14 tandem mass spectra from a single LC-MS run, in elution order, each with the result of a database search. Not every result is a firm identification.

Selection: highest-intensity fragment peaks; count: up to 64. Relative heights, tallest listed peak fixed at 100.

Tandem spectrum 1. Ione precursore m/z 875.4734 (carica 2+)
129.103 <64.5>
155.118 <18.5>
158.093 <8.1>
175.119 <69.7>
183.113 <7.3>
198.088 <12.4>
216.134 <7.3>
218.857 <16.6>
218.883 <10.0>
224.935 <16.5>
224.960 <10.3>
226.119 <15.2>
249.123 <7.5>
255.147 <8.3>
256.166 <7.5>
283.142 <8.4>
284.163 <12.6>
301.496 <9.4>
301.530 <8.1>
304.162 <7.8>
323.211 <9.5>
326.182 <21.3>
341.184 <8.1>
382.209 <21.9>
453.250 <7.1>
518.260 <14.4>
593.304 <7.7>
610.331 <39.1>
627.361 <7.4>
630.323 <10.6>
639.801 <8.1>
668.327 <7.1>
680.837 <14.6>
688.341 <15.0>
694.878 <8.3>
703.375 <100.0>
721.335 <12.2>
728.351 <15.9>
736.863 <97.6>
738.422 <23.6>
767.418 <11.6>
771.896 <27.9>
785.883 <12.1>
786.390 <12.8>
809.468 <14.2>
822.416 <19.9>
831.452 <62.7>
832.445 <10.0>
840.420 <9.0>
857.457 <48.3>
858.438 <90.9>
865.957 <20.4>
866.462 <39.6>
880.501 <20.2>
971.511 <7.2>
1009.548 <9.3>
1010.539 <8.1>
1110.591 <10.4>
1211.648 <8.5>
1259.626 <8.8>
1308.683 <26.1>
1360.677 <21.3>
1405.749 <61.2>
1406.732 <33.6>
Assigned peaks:
ion	m/z
y1	175.119
y7	738.422
y8	809.468
y9	880.501
y10	1009.548
y11	1110.591
y12	1211.648
y13	1308.683
y14	1405.749
y14^2	703.375
y15^2	767.418
y1-NH3	158.093
y2-NH3	255.147
b2-H2O	198.088
b3-H2O	326.182
precursor-H2O^2	865.957
precursor-NH3^2	866.462
internal KPP	323.211
Matches:
1. QSKPPTTEAAPAVAQPR picked at isotope +1 | 0.99

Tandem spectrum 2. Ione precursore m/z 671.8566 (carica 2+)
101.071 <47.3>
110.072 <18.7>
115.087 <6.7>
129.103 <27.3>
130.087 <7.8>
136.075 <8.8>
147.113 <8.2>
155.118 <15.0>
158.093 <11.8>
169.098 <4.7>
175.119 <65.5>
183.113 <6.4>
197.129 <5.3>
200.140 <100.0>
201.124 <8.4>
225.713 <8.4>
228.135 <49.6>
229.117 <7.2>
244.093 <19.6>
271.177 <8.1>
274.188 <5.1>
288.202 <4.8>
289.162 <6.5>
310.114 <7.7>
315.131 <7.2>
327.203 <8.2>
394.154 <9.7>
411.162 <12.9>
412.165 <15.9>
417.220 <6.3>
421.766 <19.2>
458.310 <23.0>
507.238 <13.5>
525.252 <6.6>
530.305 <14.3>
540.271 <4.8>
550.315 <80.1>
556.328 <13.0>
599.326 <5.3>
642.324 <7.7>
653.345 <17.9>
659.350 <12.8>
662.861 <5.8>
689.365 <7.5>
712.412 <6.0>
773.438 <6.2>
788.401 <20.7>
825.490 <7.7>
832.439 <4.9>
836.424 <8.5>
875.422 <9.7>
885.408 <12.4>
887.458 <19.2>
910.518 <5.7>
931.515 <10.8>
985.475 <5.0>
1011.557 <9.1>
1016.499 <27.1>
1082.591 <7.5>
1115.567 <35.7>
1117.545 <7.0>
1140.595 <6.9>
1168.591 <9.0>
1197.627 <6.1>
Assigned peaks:
ion	m/z
y1	175.119
y2	289.162
y3	417.220
y4	530.305
y5	659.350
y7	887.458
y8	1016.499
y9	1115.567
b2	228.135
b3	327.203
b10	1168.591
y1-NH3	158.093
y5-NH3	642.324
a1	101.071
a2	200.140
a10	1140.595
internal VE-CO	201.124
internal VE	229.117
Matches:
1. (cam)-AVVEVEEIQNR | 0.65
2. something unlisted | 0.35

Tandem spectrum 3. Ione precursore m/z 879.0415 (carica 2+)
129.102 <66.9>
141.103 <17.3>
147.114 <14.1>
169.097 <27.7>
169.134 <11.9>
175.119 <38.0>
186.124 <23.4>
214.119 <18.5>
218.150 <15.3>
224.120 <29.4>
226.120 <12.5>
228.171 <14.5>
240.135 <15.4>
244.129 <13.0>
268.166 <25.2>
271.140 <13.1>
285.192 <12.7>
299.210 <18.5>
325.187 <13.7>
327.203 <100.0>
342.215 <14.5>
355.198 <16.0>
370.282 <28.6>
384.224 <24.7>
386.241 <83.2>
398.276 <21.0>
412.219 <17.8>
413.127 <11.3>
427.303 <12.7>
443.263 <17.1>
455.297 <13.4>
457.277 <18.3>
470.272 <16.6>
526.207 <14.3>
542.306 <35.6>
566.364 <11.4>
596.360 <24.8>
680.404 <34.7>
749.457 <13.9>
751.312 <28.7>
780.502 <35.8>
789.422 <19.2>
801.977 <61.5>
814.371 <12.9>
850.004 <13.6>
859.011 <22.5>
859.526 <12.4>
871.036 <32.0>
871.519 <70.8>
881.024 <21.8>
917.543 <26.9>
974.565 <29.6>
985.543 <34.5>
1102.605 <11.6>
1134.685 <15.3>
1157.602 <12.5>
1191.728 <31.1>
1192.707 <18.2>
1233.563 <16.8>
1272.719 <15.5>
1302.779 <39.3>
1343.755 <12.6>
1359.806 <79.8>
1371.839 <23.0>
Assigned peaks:
ion	m/z
y1	147.114
y2	218.150
y4	386.241
y5	457.277
y8	780.502
y11	1191.728
y11^2	596.360
y13	1359.806
y13^2	680.404
b2	228.171
b3	285.192
b4	398.276
b6	566.364
b13	1371.839
y1-H2O	129.102
b3-NH3	268.166
a4	370.282
internal APA	240.135
internal KGL	299.210
internal PEK(cam)	412.219
Matches:
1. VKGLPAPEK(cam)PLLAPAAK | 0.60
2. VKGLPAPE(cam)KPLLAPAAK | 0.15
3. something unlisted | 0.25
Localization is not certain.

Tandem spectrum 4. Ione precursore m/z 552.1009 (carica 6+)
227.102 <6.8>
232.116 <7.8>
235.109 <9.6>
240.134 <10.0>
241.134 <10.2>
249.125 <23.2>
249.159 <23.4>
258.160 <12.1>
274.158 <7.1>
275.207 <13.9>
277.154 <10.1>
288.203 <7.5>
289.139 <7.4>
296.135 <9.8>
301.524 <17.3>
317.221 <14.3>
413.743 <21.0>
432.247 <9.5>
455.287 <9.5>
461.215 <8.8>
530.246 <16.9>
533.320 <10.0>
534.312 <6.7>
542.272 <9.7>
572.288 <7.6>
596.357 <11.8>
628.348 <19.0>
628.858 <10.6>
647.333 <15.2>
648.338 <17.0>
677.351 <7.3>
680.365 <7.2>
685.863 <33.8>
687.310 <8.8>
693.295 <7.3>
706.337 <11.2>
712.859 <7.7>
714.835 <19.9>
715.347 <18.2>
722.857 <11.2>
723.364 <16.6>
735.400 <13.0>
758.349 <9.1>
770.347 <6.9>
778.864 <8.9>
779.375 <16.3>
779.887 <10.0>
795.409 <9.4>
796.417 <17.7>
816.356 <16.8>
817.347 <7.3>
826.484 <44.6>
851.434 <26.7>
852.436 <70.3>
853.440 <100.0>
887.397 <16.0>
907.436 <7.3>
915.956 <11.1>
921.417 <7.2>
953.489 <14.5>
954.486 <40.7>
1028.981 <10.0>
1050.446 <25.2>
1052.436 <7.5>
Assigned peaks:
ion	m/z
y2	275.207
y12^2	722.857
y16^2	915.956
y19^3	715.347
b2	235.109
b5	530.246
b6	693.295
b8	921.417
b8^2	461.215
b9	1050.446
b19^2	1028.981
y16-NH3^2	907.436
b14-H2O^2	758.349
y12^2 M+1	723.364
Matches:
1. YASAHYLDELPSEGSELGHGFRDEELEKK picked at isotope +1 | 0.90

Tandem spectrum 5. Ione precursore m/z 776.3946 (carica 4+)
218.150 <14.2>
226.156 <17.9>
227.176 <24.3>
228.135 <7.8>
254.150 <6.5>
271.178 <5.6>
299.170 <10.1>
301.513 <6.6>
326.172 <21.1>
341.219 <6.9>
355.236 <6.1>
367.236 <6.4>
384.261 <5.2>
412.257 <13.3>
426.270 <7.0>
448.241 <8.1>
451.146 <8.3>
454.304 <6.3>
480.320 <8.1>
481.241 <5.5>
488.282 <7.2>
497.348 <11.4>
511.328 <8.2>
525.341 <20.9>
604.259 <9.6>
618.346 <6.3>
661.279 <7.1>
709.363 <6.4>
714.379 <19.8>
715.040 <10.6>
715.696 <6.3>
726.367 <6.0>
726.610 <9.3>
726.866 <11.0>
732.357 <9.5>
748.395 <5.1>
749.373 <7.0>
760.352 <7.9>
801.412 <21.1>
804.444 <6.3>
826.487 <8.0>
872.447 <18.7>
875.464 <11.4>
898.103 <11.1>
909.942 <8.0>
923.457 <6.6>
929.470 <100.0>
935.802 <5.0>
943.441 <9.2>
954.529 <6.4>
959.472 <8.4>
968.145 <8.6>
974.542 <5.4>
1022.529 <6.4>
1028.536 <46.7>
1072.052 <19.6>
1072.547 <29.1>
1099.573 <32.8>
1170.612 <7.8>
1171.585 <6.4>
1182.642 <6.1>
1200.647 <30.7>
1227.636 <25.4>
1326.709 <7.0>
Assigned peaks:
ion	m/z
y2	218.150
y4	448.241
y6	618.346
y8	804.444
y10	974.542
y12	1200.647
y16^2	909.942
y17^2	959.472
y19^2	1072.052
y19^3	715.040
y24^3	898.103
y25^3	935.802
y26^3	968.145
y26^4	726.367
y12-H2O	1182.642
b16-NH3^2	943.441
y19^2 M+1	1072.547
Matches:
1. TVPIDYDGVPKVTYC(cam)H(cam)PEVASVGITEAK | 0.25
2. something unlisted | 0.75

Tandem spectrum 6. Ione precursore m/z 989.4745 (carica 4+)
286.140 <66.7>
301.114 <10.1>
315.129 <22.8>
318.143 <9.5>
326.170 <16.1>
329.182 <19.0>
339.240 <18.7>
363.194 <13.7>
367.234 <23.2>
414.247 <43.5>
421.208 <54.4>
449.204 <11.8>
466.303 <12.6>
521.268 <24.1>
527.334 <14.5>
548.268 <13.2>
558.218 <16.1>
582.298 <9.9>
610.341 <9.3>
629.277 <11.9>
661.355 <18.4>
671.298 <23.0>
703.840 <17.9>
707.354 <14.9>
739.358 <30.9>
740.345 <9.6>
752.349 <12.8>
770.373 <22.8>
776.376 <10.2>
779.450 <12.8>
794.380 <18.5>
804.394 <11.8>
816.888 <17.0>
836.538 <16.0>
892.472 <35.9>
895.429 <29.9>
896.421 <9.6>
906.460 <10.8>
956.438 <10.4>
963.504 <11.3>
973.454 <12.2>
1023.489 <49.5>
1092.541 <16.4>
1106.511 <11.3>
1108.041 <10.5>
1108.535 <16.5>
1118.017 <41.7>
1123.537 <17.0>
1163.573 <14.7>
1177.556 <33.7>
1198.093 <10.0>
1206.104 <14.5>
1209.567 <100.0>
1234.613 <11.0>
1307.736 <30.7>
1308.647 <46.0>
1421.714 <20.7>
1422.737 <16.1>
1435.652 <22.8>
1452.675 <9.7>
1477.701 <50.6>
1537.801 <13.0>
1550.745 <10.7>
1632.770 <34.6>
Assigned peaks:
ion	m/z
y5	610.341
y8	892.472
y9	963.504
y10	1123.537
y21^2	1118.017
b9	906.460
b10	1092.541
b11	1163.573
b11^2	582.298
b12	1234.613
b14^2	703.840
b15	1477.701
b15^2	739.358
y10-NH3	1106.511
internal VEG	286.140
internal AAGD	315.129
internal PDL	326.170
internal PDLTSD	629.277
Matches:
1. LAVEGVEHAWAAGDAAAVPDLTSDEPGAEC(cam)APNAQHAVR picked at isotope +2 | 0.90

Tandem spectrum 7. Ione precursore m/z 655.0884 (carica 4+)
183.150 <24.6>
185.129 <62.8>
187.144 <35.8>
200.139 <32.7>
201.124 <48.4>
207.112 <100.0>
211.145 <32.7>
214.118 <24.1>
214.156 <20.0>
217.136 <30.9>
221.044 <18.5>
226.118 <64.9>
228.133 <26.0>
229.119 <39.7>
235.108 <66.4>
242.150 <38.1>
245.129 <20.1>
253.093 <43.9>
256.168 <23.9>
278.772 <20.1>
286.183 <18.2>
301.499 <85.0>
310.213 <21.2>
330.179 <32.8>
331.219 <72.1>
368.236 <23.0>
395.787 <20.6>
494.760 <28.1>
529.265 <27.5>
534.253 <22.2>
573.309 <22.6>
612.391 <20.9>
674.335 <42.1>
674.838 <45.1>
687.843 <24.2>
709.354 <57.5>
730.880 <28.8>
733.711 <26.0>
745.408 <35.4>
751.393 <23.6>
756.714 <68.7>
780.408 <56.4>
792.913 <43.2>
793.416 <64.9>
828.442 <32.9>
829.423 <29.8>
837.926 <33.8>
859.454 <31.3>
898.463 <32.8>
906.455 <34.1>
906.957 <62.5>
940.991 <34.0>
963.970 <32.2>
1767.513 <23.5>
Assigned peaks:
ion	m/z
y2	331.219
y9^2	494.760
y9^3	330.179
y12^2	674.335
y13^2	730.880
y14^2	780.408
y15^2	837.926
y16^2	906.455
y17^2	963.970
y19^3	709.354
y21^3	756.714
b2	235.108
a2	207.112
internal AAA	214.118
y12^2 M+1	674.838
y16^2 M+1	906.957
Matches:
1. FSIAAAKDHDVLMIDEALATGDRR picked at isotope +2 | 0.90

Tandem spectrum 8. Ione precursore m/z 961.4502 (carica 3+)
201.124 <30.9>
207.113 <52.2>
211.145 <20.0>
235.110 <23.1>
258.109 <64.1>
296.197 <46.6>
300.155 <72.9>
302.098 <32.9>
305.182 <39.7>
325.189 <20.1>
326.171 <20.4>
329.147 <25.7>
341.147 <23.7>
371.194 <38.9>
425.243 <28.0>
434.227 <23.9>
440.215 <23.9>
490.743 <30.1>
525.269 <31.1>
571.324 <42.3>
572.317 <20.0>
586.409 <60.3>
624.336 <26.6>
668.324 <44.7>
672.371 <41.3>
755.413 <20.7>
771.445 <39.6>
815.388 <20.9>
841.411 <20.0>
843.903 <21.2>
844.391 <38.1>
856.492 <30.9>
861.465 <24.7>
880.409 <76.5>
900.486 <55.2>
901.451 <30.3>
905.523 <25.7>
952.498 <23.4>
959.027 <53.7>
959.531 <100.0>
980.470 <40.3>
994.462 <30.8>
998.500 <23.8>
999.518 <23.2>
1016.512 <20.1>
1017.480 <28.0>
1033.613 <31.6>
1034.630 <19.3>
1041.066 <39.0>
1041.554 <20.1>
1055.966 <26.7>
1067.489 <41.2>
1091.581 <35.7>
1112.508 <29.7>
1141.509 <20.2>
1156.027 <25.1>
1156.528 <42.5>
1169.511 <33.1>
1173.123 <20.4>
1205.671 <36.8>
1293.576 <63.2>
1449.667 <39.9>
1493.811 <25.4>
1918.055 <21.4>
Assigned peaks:
ion	m/z
y5	571.324
y6	672.371
y7	771.445
y8	900.486
y18^2	1112.508
b2	201.124
b17^2	1055.966
b19^2	1156.027
b3-H2O	296.197
b4-H2O	425.243
b19^2 M+1	1156.528
Matches:
1. LSLEQSLEFC(cam)RDDEC(cam)VEVTPEAVR picked at isotope +1 | 0.65
2. LSLEQ(deam)SLEFC(cam)RDDEC(cam)VEVTPEAVR | 0.20
Either deamidation, or the instrument picked a heavier isotope.

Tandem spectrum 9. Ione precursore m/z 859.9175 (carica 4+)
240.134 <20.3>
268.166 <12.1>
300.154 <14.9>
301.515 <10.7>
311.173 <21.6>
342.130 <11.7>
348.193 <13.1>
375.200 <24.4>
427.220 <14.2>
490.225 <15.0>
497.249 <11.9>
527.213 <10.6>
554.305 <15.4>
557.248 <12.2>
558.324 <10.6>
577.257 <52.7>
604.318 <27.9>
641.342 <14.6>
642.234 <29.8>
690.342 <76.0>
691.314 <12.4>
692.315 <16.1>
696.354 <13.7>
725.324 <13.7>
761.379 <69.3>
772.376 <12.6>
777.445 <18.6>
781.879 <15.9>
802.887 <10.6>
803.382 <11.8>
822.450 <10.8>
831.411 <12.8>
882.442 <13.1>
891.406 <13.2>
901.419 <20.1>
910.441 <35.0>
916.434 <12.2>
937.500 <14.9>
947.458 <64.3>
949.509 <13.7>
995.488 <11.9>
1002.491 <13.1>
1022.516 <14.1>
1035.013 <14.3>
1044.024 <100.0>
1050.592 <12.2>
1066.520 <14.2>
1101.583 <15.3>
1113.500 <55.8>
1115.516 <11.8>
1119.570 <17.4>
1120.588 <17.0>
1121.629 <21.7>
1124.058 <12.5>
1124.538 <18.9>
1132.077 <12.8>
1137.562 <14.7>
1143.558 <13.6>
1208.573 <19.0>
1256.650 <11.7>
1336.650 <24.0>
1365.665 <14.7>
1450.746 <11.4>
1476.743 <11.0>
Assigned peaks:
ion	m/z
y5	604.318
y13^2	725.324
y14^2	781.879
y15^2	831.411
y17^2	910.441
y19^2	995.488
y20^2	1044.024
y20^3	696.354
y21^2	1124.058
b3	348.193
b7	692.315
b10	1002.491
y20-H2O^2	1035.013
y21-NH3^2	1115.516
y22-NH3^2	1208.573
internal APV	268.166
internal PVN	311.173
internal PVNW	497.249
Matches:
1. LAYASDAPVNWC(cam)PGLGTVLANEEVTSDGRSER picked at isotope +2 | 0.90

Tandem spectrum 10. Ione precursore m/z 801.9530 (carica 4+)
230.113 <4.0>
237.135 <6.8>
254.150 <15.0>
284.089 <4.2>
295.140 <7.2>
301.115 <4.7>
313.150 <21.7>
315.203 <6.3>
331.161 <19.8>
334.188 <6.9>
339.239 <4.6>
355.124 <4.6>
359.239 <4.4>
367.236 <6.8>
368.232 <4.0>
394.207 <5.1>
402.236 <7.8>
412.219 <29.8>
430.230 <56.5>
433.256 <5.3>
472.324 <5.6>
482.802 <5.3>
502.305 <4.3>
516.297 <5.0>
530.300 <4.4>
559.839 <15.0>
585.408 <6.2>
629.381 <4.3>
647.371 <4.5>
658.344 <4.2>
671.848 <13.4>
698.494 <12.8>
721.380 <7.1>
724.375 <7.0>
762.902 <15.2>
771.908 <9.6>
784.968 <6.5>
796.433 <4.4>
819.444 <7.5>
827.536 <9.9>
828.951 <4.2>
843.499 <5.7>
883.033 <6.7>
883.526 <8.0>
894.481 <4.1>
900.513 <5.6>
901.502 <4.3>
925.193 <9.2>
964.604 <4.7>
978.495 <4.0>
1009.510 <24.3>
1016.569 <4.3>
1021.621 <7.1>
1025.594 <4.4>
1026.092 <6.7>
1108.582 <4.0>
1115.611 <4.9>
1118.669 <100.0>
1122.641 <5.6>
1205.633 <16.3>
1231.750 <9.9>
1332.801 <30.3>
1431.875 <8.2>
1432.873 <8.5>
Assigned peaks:
ion	m/z
y3	359.239
y4	472.324
y5	585.408
y6	698.494
y7	827.536
y8	964.604
y8^2	482.802
y9	1021.621
y10	1118.669
y10^2	559.839
y11	1231.750
y12	1332.801
y13	1431.875
y14^2	784.968
y16^2	883.033
y19^2	1025.594
y21^2	1122.641
y26^3	925.193
b3	331.161
b4	430.230
y9-H2O^2	502.305
b3-H2O	313.150
b4-H2O	412.219
a4	402.236
internal VH	237.135
internal VPG	254.150
internal SKV	315.203
internal PVH	334.188
internal PGVL	367.236
internal PVHV	433.256
internal PGVLY	530.300
y19^2 M+1	1026.092
y13 M+1	1432.873
Matches:
1. DSKVPGVLYGHGIDPVHVTLPGHELLLALR picked at isotope +2 | 0.99

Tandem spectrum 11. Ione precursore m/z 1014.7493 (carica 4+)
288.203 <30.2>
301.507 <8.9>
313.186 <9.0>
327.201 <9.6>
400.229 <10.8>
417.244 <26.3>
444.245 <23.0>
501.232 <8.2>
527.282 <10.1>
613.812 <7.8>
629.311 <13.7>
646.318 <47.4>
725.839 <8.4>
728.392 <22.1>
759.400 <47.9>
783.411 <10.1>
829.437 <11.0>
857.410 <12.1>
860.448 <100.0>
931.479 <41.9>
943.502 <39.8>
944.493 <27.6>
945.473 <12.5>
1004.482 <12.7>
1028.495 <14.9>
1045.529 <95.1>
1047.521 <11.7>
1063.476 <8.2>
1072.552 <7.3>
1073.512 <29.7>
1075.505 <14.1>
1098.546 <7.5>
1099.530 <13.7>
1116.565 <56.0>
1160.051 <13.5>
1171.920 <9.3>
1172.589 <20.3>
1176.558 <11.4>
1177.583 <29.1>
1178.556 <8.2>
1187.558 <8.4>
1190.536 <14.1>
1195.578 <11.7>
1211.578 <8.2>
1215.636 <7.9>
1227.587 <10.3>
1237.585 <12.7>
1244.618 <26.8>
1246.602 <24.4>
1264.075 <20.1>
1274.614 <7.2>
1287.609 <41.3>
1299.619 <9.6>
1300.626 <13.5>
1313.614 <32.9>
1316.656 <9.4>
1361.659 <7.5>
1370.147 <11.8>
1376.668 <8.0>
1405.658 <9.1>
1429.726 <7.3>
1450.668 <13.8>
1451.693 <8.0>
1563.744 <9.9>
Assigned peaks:
ion	m/z
y2	288.203
y3	417.244
y5	646.318
y6	759.400
y7	860.448
y8	931.479
y9	1045.529
y10	1116.565
y11	1244.618
y20^2	1160.051
y21^2	1195.578
b4	444.245
b7	728.392
b8	829.437
b10	1073.512
b11	1172.589
b12	1287.609
b13	1450.668
b13^2	725.839
b14	1563.744
b21^2	1190.536
b22^2	1264.075
b23^2	1313.614
b24^2	1370.147
b25^2	1405.658
y9-NH3	1028.495
y10-H2O	1098.546
y10-NH3	1099.530
y11-NH3	1227.587
y11-H2O^2	613.812
y22-NH3^2	1237.585
b24-NH3^2	1361.659
internal IAQ	313.186
Matches:
1. KVTDGQVTDEVDYLTADEEDRFVIAQANATLNDELR picked at isotope +2 | 0.98

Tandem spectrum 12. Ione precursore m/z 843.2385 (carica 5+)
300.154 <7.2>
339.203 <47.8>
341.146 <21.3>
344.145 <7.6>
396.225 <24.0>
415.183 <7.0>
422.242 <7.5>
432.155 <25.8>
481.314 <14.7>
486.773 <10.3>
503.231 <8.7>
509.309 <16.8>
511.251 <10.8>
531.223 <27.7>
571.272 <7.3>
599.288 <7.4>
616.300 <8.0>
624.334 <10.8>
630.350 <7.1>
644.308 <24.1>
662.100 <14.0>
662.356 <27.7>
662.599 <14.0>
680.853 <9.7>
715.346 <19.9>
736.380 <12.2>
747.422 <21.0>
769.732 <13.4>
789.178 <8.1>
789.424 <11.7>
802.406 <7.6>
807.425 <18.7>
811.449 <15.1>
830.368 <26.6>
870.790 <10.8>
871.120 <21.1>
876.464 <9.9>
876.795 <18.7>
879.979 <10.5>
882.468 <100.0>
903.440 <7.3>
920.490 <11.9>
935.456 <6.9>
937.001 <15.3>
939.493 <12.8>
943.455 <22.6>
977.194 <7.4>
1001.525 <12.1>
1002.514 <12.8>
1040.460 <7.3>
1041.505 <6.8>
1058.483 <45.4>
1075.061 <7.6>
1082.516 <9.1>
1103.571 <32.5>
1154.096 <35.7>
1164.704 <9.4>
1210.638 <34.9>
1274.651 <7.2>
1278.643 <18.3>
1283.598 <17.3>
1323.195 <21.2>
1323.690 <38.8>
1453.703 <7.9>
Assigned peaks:
ion	m/z
y9^2	486.773
y14^2	747.422
y15^2	811.449
y16^2	879.979
y17^2	937.001
y18^2	1001.525
y19^2	1075.061
y20^2	1103.571
y21^2	1154.096
y21^3	769.732
y22^2	1210.638
y22^3	807.425
y23^2	1274.651
y24^2	1323.195
y24^3	882.468
b4	432.155
b5	531.223
b6	644.308
b7	715.346
b8	830.368
b9	943.455
b10	1058.483
b12	1283.598
b14	1453.703
b10-H2O	1040.460
a5	503.231
internal LAD	300.154
internal PQL	339.203
internal DPQ	341.146
internal DID	344.145
internal PQLG	396.225
internal ADID	415.183
internal PQLGL	509.309
y24^2 M+1	1323.690
Matches:
1. C(cam)VGDVLADIDPQLGLPQLTGFENHQGITHLGPTARPFAR picked at isotope +1 | 0.98

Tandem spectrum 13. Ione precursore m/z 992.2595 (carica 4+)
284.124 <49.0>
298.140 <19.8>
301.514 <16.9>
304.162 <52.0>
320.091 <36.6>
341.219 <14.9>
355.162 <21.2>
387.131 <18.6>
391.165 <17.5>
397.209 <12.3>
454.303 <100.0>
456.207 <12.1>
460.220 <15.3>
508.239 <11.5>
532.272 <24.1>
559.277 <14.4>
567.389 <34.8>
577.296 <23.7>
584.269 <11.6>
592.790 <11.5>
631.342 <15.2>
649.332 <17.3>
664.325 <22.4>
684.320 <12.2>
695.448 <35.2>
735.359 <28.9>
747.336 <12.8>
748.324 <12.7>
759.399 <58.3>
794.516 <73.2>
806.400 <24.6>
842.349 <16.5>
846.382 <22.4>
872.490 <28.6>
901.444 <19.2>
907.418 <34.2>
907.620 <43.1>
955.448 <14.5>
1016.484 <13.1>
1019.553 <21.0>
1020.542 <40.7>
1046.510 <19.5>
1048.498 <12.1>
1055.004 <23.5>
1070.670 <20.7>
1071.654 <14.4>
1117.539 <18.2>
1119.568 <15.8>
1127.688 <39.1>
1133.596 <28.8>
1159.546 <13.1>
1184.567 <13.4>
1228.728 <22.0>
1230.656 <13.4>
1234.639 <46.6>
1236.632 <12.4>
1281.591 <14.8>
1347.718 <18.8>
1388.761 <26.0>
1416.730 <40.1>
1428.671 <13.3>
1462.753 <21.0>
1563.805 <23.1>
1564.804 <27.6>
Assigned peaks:
ion	m/z
y4	454.303
y5	567.389
y6	695.448
y7	794.516
y9	1070.670
y10	1127.688
y11	1228.728
y12	1388.761
y13^2	759.399
b9	955.448
b5-H2O	508.239
internal PAD	284.124
internal IVQ	341.219
internal PADA	355.162
internal LPAD	397.209
internal PADAT	456.207
internal PADATQ	584.269
Matches:
1. ELPADATQEEIEAVVRELNENPEC(cam)TGYIVQLPLPK picked at isotope +1 | 0.85
2. something unlisted | 0.15

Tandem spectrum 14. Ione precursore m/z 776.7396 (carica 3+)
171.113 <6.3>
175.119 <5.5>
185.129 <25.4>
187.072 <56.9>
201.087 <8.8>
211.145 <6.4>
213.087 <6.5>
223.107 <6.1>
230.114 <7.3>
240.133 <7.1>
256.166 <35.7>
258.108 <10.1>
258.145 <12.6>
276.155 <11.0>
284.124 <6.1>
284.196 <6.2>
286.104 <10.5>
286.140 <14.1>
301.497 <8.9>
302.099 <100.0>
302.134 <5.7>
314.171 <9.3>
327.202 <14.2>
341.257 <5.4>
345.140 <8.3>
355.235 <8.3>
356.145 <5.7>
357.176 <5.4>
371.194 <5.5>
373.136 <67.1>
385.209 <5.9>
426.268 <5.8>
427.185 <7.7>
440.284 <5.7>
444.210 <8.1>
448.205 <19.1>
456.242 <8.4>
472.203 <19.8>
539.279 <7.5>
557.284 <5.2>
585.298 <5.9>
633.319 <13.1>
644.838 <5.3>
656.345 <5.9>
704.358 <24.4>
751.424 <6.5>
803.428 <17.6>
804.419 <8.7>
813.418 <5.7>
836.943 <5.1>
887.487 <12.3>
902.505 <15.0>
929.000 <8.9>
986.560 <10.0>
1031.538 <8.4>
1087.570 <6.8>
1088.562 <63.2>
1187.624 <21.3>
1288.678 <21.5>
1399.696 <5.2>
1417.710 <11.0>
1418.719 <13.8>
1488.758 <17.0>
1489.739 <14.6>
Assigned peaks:
ion	m/z
y2	276.155
y4	448.205
y5	633.319
y6	704.358
y7	803.428
y8	902.505
y9	1031.538
y10	1088.562
y11	1187.624
y12	1288.678
y12^2	644.838
y13	1417.710
y14	1488.758
y16^2	836.943
y18^2	929.000
b2	187.072
b3	302.099
b4	373.136
b5	472.203
y2-H2O	258.145
y13-H2O	1399.696
a4	345.140
a5	444.210
internal AV	171.113
internal LA	185.129
internal AE	201.087
internal LAA	256.166
internal ADA	258.108
internal AET-H2O	284.124
internal AVL	284.196
internal DAV	286.140
internal AET	302.134
internal LAE	314.171
internal AALA	327.202
internal AVLA	355.235
internal ADAV	357.176
internal ALAE	385.209
y13 M+1	1418.719
Matches:
1. DADAVLAALAETVGEVVAK(cam)GDEK | 0.75
2. something unlisted | 0.25

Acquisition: The sample was sourced from Streptomyces peucetius subsp. caesius. The protein sample was treated with trypsin for digestion. Fragmentation: HCD; instrument: Q Exactive HF.